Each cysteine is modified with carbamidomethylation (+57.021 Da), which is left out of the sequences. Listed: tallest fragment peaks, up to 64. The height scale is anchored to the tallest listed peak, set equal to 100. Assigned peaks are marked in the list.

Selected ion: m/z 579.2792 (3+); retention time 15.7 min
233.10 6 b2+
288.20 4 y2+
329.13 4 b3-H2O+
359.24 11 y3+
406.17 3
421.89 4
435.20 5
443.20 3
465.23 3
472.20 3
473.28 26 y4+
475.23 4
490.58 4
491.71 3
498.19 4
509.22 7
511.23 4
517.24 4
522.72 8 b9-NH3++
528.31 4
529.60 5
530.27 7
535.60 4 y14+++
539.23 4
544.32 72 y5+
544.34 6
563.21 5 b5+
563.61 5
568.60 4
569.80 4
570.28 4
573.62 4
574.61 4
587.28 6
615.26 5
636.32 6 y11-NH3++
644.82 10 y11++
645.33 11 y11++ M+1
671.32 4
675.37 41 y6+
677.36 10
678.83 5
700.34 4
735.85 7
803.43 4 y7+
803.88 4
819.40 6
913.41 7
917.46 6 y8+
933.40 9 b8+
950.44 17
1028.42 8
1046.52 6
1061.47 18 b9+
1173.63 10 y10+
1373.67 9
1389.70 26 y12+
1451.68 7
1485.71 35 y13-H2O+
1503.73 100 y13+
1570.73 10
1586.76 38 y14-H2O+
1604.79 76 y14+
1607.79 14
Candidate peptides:
#1 MTNTDKQNQMANAIR, 0.99
Monoisotopic mass: 1734.8141 Da | Precursor error: +0.9 ppm | Share of listed intensity explained: 70% | Bonds covered: 12 of 14 | Precursor neutral mass: 1734.816 Da | Order not shown by the fragments: K6-Q7, I14-R15

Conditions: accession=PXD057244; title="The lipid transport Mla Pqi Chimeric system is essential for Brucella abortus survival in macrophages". The sample was sourced from Brucella abortus. The sample: material: cell lysate; extract: Strep-tag affinity pull-down of MpcA (MagStrep XT beads). Digested with trypsin. The data come from timsTOF Pro.